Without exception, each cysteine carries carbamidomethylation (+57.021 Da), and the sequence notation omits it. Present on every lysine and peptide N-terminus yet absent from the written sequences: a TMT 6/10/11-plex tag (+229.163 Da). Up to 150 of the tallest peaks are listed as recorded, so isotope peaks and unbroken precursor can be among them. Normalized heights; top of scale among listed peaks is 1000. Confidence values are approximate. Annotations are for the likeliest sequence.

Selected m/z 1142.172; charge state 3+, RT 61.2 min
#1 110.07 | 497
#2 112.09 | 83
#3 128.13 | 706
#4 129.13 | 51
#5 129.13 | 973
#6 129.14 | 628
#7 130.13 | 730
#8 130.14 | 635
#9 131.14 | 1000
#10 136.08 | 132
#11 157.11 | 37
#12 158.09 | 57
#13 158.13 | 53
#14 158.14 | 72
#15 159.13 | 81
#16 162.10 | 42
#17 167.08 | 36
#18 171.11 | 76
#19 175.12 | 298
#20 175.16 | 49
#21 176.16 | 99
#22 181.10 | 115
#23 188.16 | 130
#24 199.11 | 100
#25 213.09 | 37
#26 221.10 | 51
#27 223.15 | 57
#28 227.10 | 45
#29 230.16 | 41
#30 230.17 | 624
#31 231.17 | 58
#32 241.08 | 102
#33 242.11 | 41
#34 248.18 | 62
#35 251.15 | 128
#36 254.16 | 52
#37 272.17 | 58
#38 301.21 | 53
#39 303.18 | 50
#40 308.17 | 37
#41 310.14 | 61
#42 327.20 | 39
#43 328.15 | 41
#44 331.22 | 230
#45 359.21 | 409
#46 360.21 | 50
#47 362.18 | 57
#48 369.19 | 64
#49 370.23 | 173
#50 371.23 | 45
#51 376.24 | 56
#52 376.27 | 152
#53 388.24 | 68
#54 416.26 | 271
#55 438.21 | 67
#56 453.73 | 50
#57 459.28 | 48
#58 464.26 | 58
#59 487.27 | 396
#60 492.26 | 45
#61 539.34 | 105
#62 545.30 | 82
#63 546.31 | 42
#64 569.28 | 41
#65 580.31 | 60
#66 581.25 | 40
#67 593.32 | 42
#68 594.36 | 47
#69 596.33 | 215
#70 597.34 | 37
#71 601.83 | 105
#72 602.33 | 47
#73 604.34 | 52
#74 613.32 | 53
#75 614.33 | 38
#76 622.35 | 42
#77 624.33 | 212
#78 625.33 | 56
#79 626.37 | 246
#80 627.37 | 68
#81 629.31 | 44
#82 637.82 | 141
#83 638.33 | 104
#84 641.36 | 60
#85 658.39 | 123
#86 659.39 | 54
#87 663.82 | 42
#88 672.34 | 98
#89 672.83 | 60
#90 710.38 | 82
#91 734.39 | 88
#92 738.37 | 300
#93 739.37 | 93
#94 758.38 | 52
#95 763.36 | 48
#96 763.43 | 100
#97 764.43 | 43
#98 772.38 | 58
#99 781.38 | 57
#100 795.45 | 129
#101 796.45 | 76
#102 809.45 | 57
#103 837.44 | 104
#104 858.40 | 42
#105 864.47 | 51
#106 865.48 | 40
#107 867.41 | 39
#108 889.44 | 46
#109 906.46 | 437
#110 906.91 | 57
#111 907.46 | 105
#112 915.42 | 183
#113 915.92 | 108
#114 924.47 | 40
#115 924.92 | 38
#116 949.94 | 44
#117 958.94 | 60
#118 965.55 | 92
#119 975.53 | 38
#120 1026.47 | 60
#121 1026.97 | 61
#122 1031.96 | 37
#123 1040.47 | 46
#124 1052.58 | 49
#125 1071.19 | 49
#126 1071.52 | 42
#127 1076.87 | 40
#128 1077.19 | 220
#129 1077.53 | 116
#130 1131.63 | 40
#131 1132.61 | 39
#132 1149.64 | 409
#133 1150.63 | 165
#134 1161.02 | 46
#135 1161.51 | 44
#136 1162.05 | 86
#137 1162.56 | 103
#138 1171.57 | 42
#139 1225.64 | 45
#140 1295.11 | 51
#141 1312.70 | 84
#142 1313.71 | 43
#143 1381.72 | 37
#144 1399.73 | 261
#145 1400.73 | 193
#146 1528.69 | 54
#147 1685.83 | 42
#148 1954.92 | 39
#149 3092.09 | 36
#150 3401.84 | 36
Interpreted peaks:
ion	m/z
H immonium	110.07
R-17 immonium	112.09
reporter	128.13
reporter	129.13
reporter	129.13
reporter	129.14
reporter	130.13
reporter	130.14
reporter	131.14
Y immonium	136.08
y(1)-18	157.11
y(1)-17	158.09
int GI	171.11
y(1)	175.12
int IH-28	223.15
intact tag	230.17
intact tag iso1	231.17
int PSG	242.11
int IH	251.15
int PR	254.16
y(2)	303.18
int GIH	308.17
a(1)	331.22
b(1)	359.21
b(1) iso1	360.21
int PRD	369.19
y(3)	416.26
b(6)-98^2+	453.73
a(2)	459.28
b(2)	487.27
int PSGIH	492.26
y(4)	545.30
y(4) iso1	546.31
b(8)-98^2+	580.31
a(3)	596.33
a(3) iso1	597.34
b(3)	624.33
b(3) iso1	625.33
b(9)-98^2+	637.82
b(9)-98^2+ iso1	638.33
y(5)-17	641.36
y(5)	658.39
y(5) iso1	659.39
a(4)	710.38
b(4)	738.37
b(4) iso1	739.37
y(6)	795.45
y(6) iso1	796.45
a(5)	809.45
b(5)	837.44
b(6)-98	906.46
b(6)-98 iso1	907.46
y(8)	965.55
y(9)	1052.58
y(10)-18	1131.63
y(10)-17	1132.61
y(10)	1149.64
y(10) iso1	1150.63
y(21)-98^2+	1162.05
y(21)-98^2+ iso1	1162.56
y(11)	1312.70
y(11) iso1	1313.71
y(12)-18	1381.72
y(12)	1399.73
y(12) iso1	1400.73
y(15)	1685.83
y(18)-98	1954.92
Hits:
* EQHNVS(+79.97)PRDS(+79.97)AEGNDSYPSGIHLELQR (95%)
Formula: C134[13C]4H217N42[15N]O55P2 | Protein match: Sulfate transporter (SLC26A2, P50443) | Location: 7-33 | Taxon: Homo sapiens

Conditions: Organism(s): Homo sapiens. Sample conditions: strain: KKU-100; material: biliary tract cancer cells; extract: IMAC phosphopeptide enrichment. The enzyme used for digestion was trypsin. Source instrument: Q Exactive.